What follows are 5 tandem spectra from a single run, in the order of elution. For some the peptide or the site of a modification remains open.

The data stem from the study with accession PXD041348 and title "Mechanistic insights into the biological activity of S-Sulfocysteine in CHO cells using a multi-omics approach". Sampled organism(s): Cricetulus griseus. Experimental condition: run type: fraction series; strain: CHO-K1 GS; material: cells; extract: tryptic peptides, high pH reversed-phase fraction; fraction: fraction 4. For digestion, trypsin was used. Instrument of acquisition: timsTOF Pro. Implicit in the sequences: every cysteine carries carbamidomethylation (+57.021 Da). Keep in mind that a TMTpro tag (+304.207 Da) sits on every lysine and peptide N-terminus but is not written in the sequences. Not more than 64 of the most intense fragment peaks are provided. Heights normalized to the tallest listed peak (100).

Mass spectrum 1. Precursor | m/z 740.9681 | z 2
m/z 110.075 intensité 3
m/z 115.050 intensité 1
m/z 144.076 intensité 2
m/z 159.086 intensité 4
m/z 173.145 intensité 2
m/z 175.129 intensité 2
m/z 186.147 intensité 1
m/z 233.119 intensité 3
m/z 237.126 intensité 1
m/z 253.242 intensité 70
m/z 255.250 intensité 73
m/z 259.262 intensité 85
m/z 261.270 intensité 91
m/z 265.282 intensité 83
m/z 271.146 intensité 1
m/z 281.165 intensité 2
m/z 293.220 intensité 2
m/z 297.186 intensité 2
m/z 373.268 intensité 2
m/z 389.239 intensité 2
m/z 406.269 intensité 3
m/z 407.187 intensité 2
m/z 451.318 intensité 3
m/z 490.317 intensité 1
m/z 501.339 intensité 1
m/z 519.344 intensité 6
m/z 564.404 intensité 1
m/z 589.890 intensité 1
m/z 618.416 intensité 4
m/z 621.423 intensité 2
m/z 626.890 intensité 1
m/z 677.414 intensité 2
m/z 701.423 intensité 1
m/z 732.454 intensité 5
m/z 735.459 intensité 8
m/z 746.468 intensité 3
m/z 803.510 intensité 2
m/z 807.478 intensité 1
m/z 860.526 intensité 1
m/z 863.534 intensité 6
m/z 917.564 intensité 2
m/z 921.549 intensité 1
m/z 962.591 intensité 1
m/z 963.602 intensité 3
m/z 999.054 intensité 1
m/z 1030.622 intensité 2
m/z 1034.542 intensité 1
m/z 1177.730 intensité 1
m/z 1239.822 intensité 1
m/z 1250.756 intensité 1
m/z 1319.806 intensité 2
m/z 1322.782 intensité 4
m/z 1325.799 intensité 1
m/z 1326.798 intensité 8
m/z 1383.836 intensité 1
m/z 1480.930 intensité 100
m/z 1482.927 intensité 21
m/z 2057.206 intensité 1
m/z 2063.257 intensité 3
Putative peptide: TIVQGGGIK - highly likely
Modifications: only the fixed ones | Matched intensity: 23% | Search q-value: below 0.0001
Peak annotations:
m/z 110.075 intensité 3 (unknown)
m/z 115.050 intensité 1 (unknown)
m/z 144.076 intensité 2 (unknown)
m/z 159.086 intensité 4 (unknown)
m/z 173.145 intensité 2 (unknown)
m/z 175.129 intensité 2 (unknown)
m/z 186.147 intensité 1 (unknown)
m/z 233.119 intensité 3 (unknown)
m/z 237.126 intensité 1 (unknown)
m/z 253.242 intensité 70 (unknown)
m/z 255.250 intensité 73 (unknown)
m/z 259.262 intensité 85 (unknown)
m/z 261.270 intensité 91 (unknown)
m/z 265.282 intensité 83 (unknown)
m/z 271.146 intensité 1 (unknown)
m/z 281.165 intensité 2 (unknown)
m/z 293.220 intensité 2 (unknown)
m/z 297.186 intensité 2 (unknown)
m/z 373.268 intensité 2 (unknown)
m/z 389.239 intensité 2 (unknown)
m/z 406.269 intensité 3 (b1)
m/z 407.187 intensité 2 (unknown)
m/z 451.318 intensité 3 (y1)
m/z 490.317 intensité 1 (unknown)
m/z 501.339 intensité 1 (b2-H2O)
m/z 519.344 intensité 6 (b2)
m/z 564.404 intensité 1 (y2)
m/z 589.890 intensité 1 (unknown)
m/z 618.416 intensité 4 (b3)
m/z 621.423 intensité 2 (y3)
m/z 626.890 intensité 1 (unknown)
m/z 677.414 intensité 2 (unknown)
m/z 701.423 intensité 1 (unknown)
m/z 732.454 intensité 5 (precursor-NH3(2+))
m/z 735.459 intensité 8 (y5)
m/z 746.468 intensité 3 (b4)
m/z 803.510 intensité 2 (b5)
m/z 807.478 intensité 1 (unknown)
m/z 860.526 intensité 1 (b6)
m/z 863.534 intensité 6 (y6)
m/z 917.564 intensité 2 (unknown)
m/z 921.549 intensité 1 (unknown)
m/z 962.591 intensité 1 (y7)
m/z 963.602 intensité 3 (unknown)
m/z 999.054 intensité 1 (unknown)
m/z 1030.622 intensité 2 (b8)
m/z 1034.542 intensité 1 (unknown)
m/z 1177.730 intensité 1 (unknown)
m/z 1239.822 intensité 1 (unknown)
m/z 1250.756 intensité 1 (unknown)
m/z 1319.806 intensité 2 (unknown)
m/z 1322.782 intensité 4 (unknown)
m/z 1325.799 intensité 1 (unknown)
m/z 1326.798 intensité 8 (unknown)
m/z 1383.836 intensité 1 (unknown)
m/z 1480.930 intensité 100 (precursor)
m/z 1482.927 intensité 21 (unknown)
m/z 2057.206 intensité 1 (unknown)
m/z 2063.257 intensité 3 (unknown)

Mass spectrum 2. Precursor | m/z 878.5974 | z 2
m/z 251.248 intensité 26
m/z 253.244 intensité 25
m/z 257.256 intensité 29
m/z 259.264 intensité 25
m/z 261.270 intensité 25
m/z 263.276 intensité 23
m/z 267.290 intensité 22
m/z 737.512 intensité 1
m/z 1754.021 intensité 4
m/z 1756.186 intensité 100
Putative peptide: KALLSLAK - about even
Peak annotations:
m/z 251.248 intensité 26 (unknown)
m/z 253.244 intensité 25 (unknown)
m/z 257.256 intensité 29 (unknown)
m/z 259.264 intensité 25 (unknown)
m/z 261.270 intensité 25 (unknown)
m/z 263.276 intensité 23 (unknown)
m/z 267.290 intensité 22 (unknown)
m/z 737.512 intensité 1 (b1)
m/z 1754.021 intensité 4 (unknown)
m/z 1756.186 intensité 100 (precursor)

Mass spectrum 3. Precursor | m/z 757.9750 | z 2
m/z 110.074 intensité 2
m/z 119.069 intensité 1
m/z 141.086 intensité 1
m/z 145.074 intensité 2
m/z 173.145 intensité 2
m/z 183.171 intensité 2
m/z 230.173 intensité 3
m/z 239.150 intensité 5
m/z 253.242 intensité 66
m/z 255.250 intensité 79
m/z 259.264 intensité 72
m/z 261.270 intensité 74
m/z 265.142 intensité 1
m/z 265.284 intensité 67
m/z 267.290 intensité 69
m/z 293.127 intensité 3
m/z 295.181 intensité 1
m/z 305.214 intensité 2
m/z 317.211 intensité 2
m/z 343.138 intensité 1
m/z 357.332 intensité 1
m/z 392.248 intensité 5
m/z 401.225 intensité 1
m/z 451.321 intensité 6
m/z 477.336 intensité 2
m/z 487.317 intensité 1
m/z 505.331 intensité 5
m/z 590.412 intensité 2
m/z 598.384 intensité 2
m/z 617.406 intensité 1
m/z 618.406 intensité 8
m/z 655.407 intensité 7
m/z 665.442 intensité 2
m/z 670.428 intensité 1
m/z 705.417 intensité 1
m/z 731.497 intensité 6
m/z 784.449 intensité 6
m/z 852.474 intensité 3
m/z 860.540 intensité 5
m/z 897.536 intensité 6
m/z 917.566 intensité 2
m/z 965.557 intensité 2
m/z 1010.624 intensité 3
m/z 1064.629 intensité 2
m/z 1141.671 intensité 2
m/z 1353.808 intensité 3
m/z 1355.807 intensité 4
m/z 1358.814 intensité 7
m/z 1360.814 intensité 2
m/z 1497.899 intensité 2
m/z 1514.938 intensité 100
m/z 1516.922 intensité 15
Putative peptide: SIILEGFK - highly likely
Modifications: only the fixed ones | Matched intensity: 25% | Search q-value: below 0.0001 | From protein: Structural maintenance of chromosomes protein (Smc2, A0A9J7JAN7)
Peak annotations:
m/z 110.074 intensité 2 (unknown)
m/z 119.069 intensité 1 (unknown)
m/z 141.086 intensité 1 (unknown)
m/z 145.074 intensité 2 (unknown)
m/z 173.145 intensité 2 (unknown)
m/z 183.171 intensité 2 (unknown)
m/z 230.173 intensité 3 (unknown)
m/z 239.150 intensité 5 (unknown)
m/z 253.242 intensité 66 (unknown)
m/z 255.250 intensité 79 (unknown)
m/z 259.264 intensité 72 (unknown)
m/z 261.270 intensité 74 (unknown)
m/z 265.142 intensité 1 (unknown)
m/z 265.284 intensité 67 (unknown)
m/z 267.290 intensité 69 (unknown)
m/z 293.127 intensité 3 (unknown)
m/z 295.181 intensité 1 (unknown)
m/z 305.214 intensité 2 (cleaved tag)
m/z 317.211 intensité 2 (unknown)
m/z 343.138 intensité 1 (unknown)
m/z 357.332 intensité 1 (unknown)
m/z 392.248 intensité 5 (b1)
m/z 401.225 intensité 1 (unknown)
m/z 451.321 intensité 6 (y1)
m/z 477.336 intensité 2 (a2)
m/z 487.317 intensité 1 (b2-H2O)
m/z 505.331 intensité 5 (b2)
m/z 590.412 intensité 2 (a3)
m/z 598.384 intensité 2 (y2)
m/z 617.406 intensité 1 (unknown)
m/z 618.406 intensité 8 (b3)
m/z 655.407 intensité 7 (y3)
m/z 665.442 intensité 2 (unknown)
m/z 670.428 intensité 1 (unknown)
m/z 705.417 intensité 1 (unknown)
m/z 731.497 intensité 6 (b4)
m/z 784.449 intensité 6 (y4)
m/z 852.474 intensité 3 (unknown)
m/z 860.540 intensité 5 (b5)
m/z 897.536 intensité 6 (y5)
m/z 917.566 intensité 2 (b6)
m/z 965.557 intensité 2 (unknown)
m/z 1010.624 intensité 3 (y6)
m/z 1064.629 intensité 2 (b7)
m/z 1141.671 intensité 2 (unknown)
m/z 1353.808 intensité 3 (unknown)
m/z 1355.807 intensité 4 (unknown)
m/z 1358.814 intensité 7 (unknown)
m/z 1360.814 intensité 2 (unknown)
m/z 1497.899 intensité 2 (unknown)
m/z 1514.938 intensité 100 (precursor)
m/z 1516.922 intensité 15 (unknown)

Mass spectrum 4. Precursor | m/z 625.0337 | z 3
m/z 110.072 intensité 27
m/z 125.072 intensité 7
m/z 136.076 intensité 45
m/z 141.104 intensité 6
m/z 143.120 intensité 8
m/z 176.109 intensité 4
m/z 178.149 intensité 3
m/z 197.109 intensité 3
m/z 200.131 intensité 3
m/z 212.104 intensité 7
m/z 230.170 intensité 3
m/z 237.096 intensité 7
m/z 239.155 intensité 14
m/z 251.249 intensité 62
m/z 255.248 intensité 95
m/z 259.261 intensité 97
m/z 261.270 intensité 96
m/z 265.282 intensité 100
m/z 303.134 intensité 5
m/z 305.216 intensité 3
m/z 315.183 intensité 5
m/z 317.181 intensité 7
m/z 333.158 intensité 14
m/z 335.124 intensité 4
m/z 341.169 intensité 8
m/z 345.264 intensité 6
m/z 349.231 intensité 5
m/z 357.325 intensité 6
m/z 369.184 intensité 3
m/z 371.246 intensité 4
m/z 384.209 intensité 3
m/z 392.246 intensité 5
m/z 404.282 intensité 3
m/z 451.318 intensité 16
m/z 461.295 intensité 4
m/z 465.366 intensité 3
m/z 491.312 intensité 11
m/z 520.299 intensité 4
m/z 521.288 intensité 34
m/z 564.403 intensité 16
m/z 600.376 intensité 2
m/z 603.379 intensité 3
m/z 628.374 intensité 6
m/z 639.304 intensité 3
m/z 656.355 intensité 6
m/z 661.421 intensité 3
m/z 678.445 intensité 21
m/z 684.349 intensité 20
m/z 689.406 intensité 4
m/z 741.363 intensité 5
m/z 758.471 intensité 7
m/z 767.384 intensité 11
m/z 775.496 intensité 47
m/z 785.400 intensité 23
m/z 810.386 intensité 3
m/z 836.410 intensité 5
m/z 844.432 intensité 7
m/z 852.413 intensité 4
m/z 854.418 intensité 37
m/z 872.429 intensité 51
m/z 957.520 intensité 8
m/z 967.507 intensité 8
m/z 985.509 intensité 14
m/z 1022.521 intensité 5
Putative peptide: SEYTSLIPNLK - almost certain
Modifications: only the fixed ones | Matched intensity: 36% | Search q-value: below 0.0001
Peak annotations:
m/z 110.072 intensité 27 (unknown)
m/z 125.072 intensité 7 (unknown)
m/z 136.076 intensité 45 (imm(Y))
m/z 141.104 intensité 6 (unknown)
m/z 143.120 intensité 8 (unknown)
m/z 176.109 intensité 4 (unknown)
m/z 178.149 intensité 3 (unknown)
m/z 197.109 intensité 3 (unknown)
m/z 200.131 intensité 3 (unknown)
m/z 212.104 intensité 7 (unknown)
m/z 230.170 intensité 3 (unknown)
m/z 237.096 intensité 7 (unknown)
m/z 239.155 intensité 14 (unknown)
m/z 251.249 intensité 62 (unknown)
m/z 255.248 intensité 95 (unknown)
m/z 259.261 intensité 97 (unknown)
m/z 261.270 intensité 96 (unknown)
m/z 265.282 intensité 100 (unknown)
m/z 303.134 intensité 5 (unknown)
m/z 305.216 intensité 3 (cleaved tag)
m/z 315.183 intensité 5 (unknown)
m/z 317.181 intensité 7 (unknown)
m/z 333.158 intensité 14 (unknown)
m/z 335.124 intensité 4 (unknown)
m/z 341.169 intensité 8 (unknown)
m/z 345.264 intensité 6 (unknown)
m/z 349.231 intensité 5 (unknown)
m/z 357.325 intensité 6 (unknown)
m/z 369.184 intensité 3 (unknown)
m/z 371.246 intensité 4 (unknown)
m/z 384.209 intensité 3 (unknown)
m/z 392.246 intensité 5 (b1)
m/z 404.282 intensité 3 (unknown)
m/z 451.318 intensité 16 (y1)
m/z 461.295 intensité 4 (unknown)
m/z 465.366 intensité 3 (unknown)
m/z 491.312 intensité 11 (unknown)
m/z 520.299 intensité 4 (unknown)
m/z 521.288 intensité 34 (b2)
m/z 564.403 intensité 16 (y2)
m/z 600.376 intensité 2 (unknown)
m/z 603.379 intensité 3 (unknown)
m/z 628.374 intensité 6 (unknown)
m/z 639.304 intensité 3 (unknown)
m/z 656.355 intensité 6 (a3)
m/z 661.421 intensité 3 (y3-NH3)
m/z 678.445 intensité 21 (y3)
m/z 684.349 intensité 20 (b3)
m/z 689.406 intensité 4 (unknown)
m/z 741.363 intensité 5 (unknown)
m/z 758.471 intensité 7 (y4-NH3)
m/z 767.384 intensité 11 (b4-H2O)
m/z 775.496 intensité 47 (y4)
m/z 785.400 intensité 23 (b4)
m/z 810.386 intensité 3 (unknown)
m/z 836.410 intensité 5 (unknown)
m/z 844.432 intensité 7 (a5)
m/z 852.413 intensité 4 (unknown)
m/z 854.418 intensité 37 (b5-H2O)
m/z 872.429 intensité 51 (b5)
m/z 957.520 intensité 8 (a6)
m/z 967.507 intensité 8 (b6-H2O)
m/z 985.509 intensité 14 (b6)
m/z 1022.521 intensité 5 (unknown)
Further peaks fit a co-eluting peptide: VSHLLGINVTDFTR, charge 3, m/z 626.03; its peaks: b2 491.312, b3 628.374, y5 639.304, y7 852.413, y9 1022.521

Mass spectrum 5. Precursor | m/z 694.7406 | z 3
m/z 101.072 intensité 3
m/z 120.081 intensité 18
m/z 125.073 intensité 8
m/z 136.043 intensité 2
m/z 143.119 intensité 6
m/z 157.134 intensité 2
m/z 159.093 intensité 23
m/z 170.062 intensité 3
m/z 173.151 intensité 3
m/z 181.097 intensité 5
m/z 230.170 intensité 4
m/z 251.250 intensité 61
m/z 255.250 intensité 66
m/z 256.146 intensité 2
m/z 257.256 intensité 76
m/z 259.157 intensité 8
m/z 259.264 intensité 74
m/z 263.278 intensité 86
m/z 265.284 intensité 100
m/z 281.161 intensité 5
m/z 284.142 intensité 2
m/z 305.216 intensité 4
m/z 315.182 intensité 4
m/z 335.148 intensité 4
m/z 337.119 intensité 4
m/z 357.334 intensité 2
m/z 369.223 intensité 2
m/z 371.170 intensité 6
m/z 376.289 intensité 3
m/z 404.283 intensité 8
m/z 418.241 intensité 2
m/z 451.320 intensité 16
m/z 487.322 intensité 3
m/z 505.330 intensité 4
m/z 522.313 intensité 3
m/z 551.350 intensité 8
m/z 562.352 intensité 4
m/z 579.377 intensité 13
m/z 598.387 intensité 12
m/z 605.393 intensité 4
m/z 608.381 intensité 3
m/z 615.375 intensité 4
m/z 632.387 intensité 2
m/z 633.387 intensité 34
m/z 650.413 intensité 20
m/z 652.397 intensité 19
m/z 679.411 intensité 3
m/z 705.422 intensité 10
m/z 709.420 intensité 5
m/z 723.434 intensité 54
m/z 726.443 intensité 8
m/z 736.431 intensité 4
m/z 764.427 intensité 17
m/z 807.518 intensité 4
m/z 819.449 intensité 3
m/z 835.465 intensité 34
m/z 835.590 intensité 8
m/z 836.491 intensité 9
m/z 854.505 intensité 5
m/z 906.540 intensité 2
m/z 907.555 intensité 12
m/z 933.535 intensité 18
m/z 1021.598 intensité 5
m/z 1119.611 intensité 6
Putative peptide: VFTAIANQPWAQK - almost certain
Modifications: only the fixed ones | Matched intensity: 28% | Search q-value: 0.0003
Peak annotations:
m/z 101.072 intensité 3 (imm(Q))
m/z 120.081 intensité 18 (imm(F))
m/z 125.073 intensité 8 (unknown)
m/z 136.043 intensité 2 (unknown)
m/z 143.119 intensité 6 (unknown)
m/z 157.134 intensité 2 (unknown)
m/z 159.093 intensité 23 (imm(W))
m/z 170.062 intensité 3 (unknown)
m/z 173.151 intensité 3 (unknown)
m/z 181.097 intensité 5 (unknown)
m/z 230.170 intensité 4 (unknown)
m/z 251.250 intensité 61 (unknown)
m/z 255.250 intensité 66 (unknown)
m/z 256.146 intensité 2 (unknown)
m/z 257.256 intensité 76 (unknown)
m/z 259.157 intensité 8 (unknown)
m/z 259.264 intensité 74 (unknown)
m/z 263.278 intensité 86 (unknown)
m/z 265.284 intensité 100 (unknown)
m/z 281.161 intensité 5 (unknown)
m/z 284.142 intensité 2 (unknown)
m/z 305.216 intensité 4 (cleaved tag)
m/z 315.182 intensité 4 (unknown)
m/z 335.148 intensité 4 (unknown)
m/z 337.119 intensité 4 (unknown)
m/z 357.334 intensité 2 (unknown)
m/z 369.223 intensité 2 (unknown)
m/z 371.170 intensité 6 (unknown)
m/z 376.289 intensité 3 (a1)
m/z 404.283 intensité 8 (b1)
m/z 418.241 intensité 2 (unknown)
m/z 451.320 intensité 16 (y1)
m/z 487.322 intensité 3 (unknown)
m/z 505.330 intensité 4 (unknown)
m/z 522.313 intensité 3 (unknown)
m/z 551.350 intensité 8 (b2)
m/z 562.352 intensité 4 (y2-NH3)
m/z 579.377 intensité 13 (y2)
m/z 598.387 intensité 12 (unknown)
m/z 605.393 intensité 4 (unknown)
m/z 608.381 intensité 3 (unknown)
m/z 615.375 intensité 4 (unknown)
m/z 632.387 intensité 2 (unknown)
m/z 633.387 intensité 34 (y3-NH3)
m/z 650.413 intensité 20 (y3)
m/z 652.397 intensité 19 (b3)
m/z 679.411 intensité 3 (unknown)
m/z 705.422 intensité 10 (b4-H2O)
m/z 709.420 intensité 5 (unknown)
m/z 723.434 intensité 54 (b4)
m/z 726.443 intensité 8 (unknown)
m/z 736.431 intensité 4 (unknown)
m/z 764.427 intensité 17 (unknown)
m/z 807.518 intensité 4 (unknown)
m/z 819.449 intensité 3 (unknown)
m/z 835.465 intensité 34 (unknown)
m/z 835.590 intensité 8 (unknown)
m/z 836.491 intensité 9 (y4)
m/z 854.505 intensité 5 (unknown)
m/z 906.540 intensité 2 (unknown)
m/z 907.555 intensité 12 (b6)
m/z 933.535 intensité 18 (unknown)
m/z 1021.598 intensité 5 (b7)
m/z 1119.611 intensité 6 (unknown)